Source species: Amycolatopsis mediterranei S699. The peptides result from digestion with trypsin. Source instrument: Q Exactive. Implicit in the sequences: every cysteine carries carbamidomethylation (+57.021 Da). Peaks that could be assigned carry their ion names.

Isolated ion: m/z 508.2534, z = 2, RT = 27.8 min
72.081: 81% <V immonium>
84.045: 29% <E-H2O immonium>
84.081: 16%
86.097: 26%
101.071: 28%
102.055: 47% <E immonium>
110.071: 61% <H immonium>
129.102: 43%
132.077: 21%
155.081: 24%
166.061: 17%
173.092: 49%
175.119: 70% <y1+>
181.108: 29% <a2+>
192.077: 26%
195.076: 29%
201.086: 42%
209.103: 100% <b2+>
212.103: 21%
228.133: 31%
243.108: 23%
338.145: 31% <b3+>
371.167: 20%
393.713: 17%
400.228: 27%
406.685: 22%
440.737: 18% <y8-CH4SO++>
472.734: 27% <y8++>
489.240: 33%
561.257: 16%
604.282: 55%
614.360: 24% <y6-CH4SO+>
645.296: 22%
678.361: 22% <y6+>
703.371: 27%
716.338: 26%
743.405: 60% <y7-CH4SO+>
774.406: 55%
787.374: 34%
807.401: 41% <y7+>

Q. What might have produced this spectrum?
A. {"AHEVTVM[Oxidation]GR": "99%"}

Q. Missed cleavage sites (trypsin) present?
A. None were missed.

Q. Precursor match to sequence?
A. +0.6 ppm, based on a calculated m/z of 508.2531.

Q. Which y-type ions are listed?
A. y1, y6, y7 and y8.

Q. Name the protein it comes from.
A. Glutaredoxin 2 (RAM_02450, A0A9R0NQX0), residues 2 to 10.